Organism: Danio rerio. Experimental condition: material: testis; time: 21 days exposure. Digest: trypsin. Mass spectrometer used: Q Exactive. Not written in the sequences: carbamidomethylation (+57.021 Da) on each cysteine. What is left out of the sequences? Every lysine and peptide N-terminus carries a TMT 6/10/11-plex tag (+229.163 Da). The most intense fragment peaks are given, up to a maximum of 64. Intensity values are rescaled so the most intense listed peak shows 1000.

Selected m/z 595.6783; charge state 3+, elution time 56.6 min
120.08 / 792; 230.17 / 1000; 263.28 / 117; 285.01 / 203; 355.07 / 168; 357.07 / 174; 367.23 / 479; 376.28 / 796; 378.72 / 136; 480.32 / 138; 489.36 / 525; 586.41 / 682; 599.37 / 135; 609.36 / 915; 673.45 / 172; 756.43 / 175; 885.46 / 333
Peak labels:
mz,ion
376.28,y1 +K
489.36,y2 +L
586.41,y3 +P
673.45,y4 +S
367.23,b1 +H
480.32,b2 +L
609.36,b3 +E
756.43,b4 +F
378.72,b4²⁺
885.46,b5 +E
120.08,imm. F
230.17,intact tag
Ranked matches:
1. HLEFELNSPLK (confidence 99%)
Mods: only the fixed ones
Theoretical neutral mass: 1784.0238 Da
Bonds covered: 9 of 10
Source protein: Ubiquitin carboxyl-terminal hydrolase (uchl3, Q504C0)
Position in protein: 110-120
Taxon: Danio rerio
Observed mass: 1784.013 Da
Peptide ends: one end was not made by the enzyme